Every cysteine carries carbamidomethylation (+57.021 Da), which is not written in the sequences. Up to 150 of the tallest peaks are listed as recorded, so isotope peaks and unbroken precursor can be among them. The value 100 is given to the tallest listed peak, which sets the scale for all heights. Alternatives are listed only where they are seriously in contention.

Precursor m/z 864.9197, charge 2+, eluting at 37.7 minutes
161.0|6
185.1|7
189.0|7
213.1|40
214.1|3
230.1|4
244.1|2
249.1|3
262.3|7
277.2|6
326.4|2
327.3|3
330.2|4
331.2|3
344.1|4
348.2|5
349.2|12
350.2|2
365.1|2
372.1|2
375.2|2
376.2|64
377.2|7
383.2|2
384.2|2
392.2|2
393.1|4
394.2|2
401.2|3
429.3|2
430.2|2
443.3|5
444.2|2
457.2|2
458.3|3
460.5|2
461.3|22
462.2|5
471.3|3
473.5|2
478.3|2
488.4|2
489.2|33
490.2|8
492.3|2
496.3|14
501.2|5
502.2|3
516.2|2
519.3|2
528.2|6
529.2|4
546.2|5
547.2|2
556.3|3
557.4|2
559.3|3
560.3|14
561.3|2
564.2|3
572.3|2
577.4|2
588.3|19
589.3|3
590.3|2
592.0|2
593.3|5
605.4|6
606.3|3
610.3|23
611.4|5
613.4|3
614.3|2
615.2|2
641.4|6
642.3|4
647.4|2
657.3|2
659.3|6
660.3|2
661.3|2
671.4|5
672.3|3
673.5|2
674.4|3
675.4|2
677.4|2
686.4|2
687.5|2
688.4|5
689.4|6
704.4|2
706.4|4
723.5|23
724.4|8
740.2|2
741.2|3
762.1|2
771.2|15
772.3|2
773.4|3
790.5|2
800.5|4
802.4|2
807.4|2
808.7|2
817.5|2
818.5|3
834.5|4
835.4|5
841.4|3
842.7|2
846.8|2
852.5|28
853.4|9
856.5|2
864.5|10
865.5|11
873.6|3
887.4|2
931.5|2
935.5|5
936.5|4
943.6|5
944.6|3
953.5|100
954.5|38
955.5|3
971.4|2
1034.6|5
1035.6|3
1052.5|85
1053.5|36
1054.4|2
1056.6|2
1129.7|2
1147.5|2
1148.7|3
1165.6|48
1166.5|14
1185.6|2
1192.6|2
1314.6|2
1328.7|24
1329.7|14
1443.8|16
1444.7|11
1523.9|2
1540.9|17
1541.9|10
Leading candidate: STPDYLVTELNFSDK - 0.99
Calculated mass: 1727.8254 Da
Precursor mass error: -0.3 ppm
Share of listed intensity explained: 55%
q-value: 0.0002
Neutral mass: 1727.825 Da
Order taken from the database: S1-T2, D14-K15
Matched peaks: 161.0 is a2, 262.3 is y2, 349.2 is y3, 350.2 is y3 M+1, 383.2 is b4-H2O, 401.2 is b4, 478.3 is y4-H2O, 496.3 is y4, 546.2 is b5-H2O, 547.2 is b5-H2O M+1, 564.2 is b5, 593.3 is y5-NH3, 610.3 is y5, 611.4 is y5 M+1, 659.3 is b6-H2O, 660.3 is b6-H2O M+1, 677.4 is b6, 706.4 is y6-NH3, 723.5 is y6, 724.4 is y6 M+1, 771.2 is y13++, 834.5 is y7-H2O, 835.4 is y7-NH3, 852.5 is y7, 853.4 is y7 M+1, 935.5 is y8-H2O, 953.5 is y8, 954.5 is y8 M+1, 1034.6 is y9-H2O, 1052.5 is y9, 1053.5 is y9 M+1, 1148.7 is y10-NH3, 1165.6 is y10, 1166.5 is y10 M+1, 1328.7 is y11, 1329.7 is y11 M+1, 1443.8 is y12, 1444.7 is y12 M+1, 1540.9 is y13, 1541.9 is y13 M+1

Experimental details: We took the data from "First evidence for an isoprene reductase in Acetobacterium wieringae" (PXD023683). Recorded for this sample: organism: enrichment culture (Acetobacterium wieringae and Comamonas sp.); material: cells; medium: H2/bicarbonate minimal medium; treatment: isoprene; time: 10 days. Proteolysis was carried out with trypsin. MS instrument: Orbitrap Fusion Lumos | fragmentation: HCD. Fragment m/z values are accurate only to about 0.5.